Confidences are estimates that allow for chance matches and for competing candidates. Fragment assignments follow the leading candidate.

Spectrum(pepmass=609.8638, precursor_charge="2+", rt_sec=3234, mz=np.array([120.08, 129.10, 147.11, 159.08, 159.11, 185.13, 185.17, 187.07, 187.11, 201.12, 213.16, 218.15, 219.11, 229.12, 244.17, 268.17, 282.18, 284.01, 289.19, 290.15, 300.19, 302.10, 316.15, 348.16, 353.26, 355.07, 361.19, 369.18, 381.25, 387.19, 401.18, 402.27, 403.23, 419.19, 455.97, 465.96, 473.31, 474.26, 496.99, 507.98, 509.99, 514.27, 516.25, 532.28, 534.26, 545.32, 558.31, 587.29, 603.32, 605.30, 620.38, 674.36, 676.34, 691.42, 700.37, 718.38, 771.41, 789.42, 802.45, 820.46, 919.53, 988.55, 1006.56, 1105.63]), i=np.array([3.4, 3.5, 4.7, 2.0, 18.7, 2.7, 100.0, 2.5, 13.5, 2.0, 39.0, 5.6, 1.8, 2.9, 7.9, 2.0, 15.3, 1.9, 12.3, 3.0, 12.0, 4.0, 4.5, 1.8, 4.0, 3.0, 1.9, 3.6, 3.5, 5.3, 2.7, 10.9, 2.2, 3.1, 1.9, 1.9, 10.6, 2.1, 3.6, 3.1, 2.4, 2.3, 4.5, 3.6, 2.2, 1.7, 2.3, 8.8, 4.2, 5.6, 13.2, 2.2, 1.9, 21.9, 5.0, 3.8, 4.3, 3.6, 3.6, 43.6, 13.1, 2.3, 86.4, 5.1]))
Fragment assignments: 120.08 [imm F] | 129.10 [y_1-H2O] | 147.11 [y_1] | 159.11 [int(VS-CO)] | 185.17 [a_2] | 187.11 [int(VS)] | 201.12 [y_2-NH3] | 213.16 [b_2] | 218.15 [y_2] | 219.11 [int(AF)] | 229.12 [int(VE)] | 282.18 [b_3-H2O] | 289.19 [y_3] | 290.15 [int(AFA)] | 300.19 [b_3] | 316.15 [int(SVE)] | 348.16 [int(EAF)] | 381.25 [b_4-H2O] | 387.19 [int(SVEA)] | 402.27 [y_4] | 419.19 [int(EAFA)] | 473.31 [y_5] | 620.38 [y_6] | 691.42 [y_7] | 802.45 [y_8-H2O] | 820.46 [y_8] | 919.53 [y_9] | 988.55 [y_10-H2O] | 1006.56 [y_10] | 1105.63 [y_11]
Peptide call: LVSVEAFALAAK
Confidence: very high
PTMs: none | Chemical formula: C57H95N13O16 | Calculated mass: 1217.7020 Da | Precursor mass error: +9.1 ppm | Intensity explained: 81% | Protein match: Probable methyltransferase-like protein 25 (METTL25, Q8N6Q8) | Species: Homo sapiens | Measured neutral mass: 1217.713 Da | Residues the ladder does not order: none

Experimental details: The biological material was derived from Homo sapiens. Protein cleavage by trypsin. These are HCD spectra.